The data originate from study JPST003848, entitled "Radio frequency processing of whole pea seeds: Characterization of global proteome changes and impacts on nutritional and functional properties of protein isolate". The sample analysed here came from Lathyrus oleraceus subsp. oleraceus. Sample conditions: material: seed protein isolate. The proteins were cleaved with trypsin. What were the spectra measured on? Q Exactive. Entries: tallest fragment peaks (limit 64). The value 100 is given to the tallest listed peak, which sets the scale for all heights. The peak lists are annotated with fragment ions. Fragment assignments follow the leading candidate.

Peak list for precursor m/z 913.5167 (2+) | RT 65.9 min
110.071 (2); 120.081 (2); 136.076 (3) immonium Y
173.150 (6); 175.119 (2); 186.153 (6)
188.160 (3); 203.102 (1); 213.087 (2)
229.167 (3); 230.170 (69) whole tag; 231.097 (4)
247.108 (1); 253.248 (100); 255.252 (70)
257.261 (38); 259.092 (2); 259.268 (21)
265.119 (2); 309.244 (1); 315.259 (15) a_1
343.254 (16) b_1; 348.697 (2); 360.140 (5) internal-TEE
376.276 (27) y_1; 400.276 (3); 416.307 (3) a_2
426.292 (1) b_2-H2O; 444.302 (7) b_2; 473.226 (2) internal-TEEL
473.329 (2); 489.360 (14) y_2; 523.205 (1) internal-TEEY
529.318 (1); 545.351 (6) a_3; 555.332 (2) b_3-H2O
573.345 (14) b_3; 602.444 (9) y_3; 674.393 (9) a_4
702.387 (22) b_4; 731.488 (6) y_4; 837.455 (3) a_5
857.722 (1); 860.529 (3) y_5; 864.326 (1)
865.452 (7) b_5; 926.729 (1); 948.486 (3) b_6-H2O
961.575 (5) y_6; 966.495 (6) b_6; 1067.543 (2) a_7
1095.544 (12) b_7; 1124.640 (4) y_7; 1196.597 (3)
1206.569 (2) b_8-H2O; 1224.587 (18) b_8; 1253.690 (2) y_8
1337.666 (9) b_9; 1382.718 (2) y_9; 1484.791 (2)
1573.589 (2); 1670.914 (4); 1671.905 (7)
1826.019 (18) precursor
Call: [TMT6plex]-LTEEYTEELLK[TMT6plex], 0.99
Modified residues: a TMT 6/10/11-plex tag on the N-terminus and a TMT 6/10/11-plex tag on K11 | Monoisotopic mass: 1825.0126 Da | Matched intensity: 53% | Bond coverage: 10 of 10 | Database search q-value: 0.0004 | Source protein: CBM20 domain-containing protein (KIW84_066600, A0A9D4WIK2) | Location: 623-633 | Species: Pisum sativum | Precursor neutral mass: 1825.019 Da | Order taken from the database: none